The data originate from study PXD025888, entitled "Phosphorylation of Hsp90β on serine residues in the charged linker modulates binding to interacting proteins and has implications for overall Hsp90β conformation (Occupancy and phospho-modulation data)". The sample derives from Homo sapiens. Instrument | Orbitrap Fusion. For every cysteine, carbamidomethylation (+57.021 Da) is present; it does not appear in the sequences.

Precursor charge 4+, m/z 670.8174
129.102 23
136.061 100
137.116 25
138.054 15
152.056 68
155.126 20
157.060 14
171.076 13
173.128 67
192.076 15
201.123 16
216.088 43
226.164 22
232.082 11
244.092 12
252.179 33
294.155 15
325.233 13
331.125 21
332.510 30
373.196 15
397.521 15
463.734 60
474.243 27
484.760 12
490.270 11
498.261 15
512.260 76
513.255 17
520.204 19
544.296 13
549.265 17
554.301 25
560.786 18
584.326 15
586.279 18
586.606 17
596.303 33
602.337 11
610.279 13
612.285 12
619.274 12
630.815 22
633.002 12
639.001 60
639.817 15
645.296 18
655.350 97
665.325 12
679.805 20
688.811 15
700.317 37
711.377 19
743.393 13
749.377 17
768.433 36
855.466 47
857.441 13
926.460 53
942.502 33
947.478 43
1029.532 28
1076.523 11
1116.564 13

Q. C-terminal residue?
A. That is lysine (K).

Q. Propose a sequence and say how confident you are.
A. GVHIHQAGGS(+79.97)PPASSTSSSSLTNDVAK(+8.01)
Conf.: high
Also possible: none in contention

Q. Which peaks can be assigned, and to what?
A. 655.350 (y6) | 512.260 (b11-H3PO4 2+) | 173.128 (int SL-CO) | 463.734 (b10-H3PO4 2+) | 926.460 (b10-H3PO4) | 855.466 (y8) | 768.433 (y7) | 942.502 (y9) | 596.303 (b13-H3PO4 2+) | 1029.532 (y10) | 554.301 (y5) | 137.116 (y1-H2O) | 129.102 (a2) | 226.164 (y2) | 331.125 (int TND) | 155.126 (y1) | 679.805 (b14-H2O 2+) | 645.296 (b13 2+) | 560.786 (b12-H3PO4 2+) | 201.123 (int SL) | 294.155 (b3) | 639.817 (b14-H3PO4 2+) | 688.811 (b14 2+) | 1116.564 (y11) | 325.233 (y3) | 544.296 (b5) | 743.393 (b7) | 857.441 (b9)

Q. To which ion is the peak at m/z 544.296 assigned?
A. You are looking at b5 at m/z 544.296, which corresponds to the first 5 residues (GVHIH), charge 1+.

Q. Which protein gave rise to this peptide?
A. Regulatory-associated protein of mTOR (RPTOR, Q8N122), residues 868 to 894.

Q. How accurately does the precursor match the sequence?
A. The deviation from the calculated m/z of 670.8168 is +0.9 ppm.